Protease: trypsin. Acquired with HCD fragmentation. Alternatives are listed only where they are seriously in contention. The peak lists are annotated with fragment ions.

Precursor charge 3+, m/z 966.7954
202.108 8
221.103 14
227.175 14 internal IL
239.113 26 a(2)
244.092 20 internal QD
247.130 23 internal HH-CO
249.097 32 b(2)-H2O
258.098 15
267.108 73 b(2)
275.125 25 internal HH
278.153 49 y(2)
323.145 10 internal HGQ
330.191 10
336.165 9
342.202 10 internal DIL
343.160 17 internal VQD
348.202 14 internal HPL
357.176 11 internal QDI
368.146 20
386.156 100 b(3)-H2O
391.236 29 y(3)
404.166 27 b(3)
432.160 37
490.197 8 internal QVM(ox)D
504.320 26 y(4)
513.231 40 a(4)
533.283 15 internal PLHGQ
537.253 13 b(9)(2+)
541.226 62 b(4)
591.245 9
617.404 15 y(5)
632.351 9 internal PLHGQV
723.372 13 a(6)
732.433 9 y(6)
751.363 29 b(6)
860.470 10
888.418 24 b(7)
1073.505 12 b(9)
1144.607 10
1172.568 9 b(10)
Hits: {"HEHHPLHGQVM(ox)DEQTM(ox)VQDILLMK": 0.99}
PTMs: oxidation on M11 and oxidation on M16; Molecular formula: C123H196N36O39S3; Precursor error: +0.7 ppm; Matched intensity: 84%; Observed mass: 2897.364 Da; Residues whose order the peaks leave open: H1-E2, P5-L6, G8-Q9, M11-Q18, M23-K24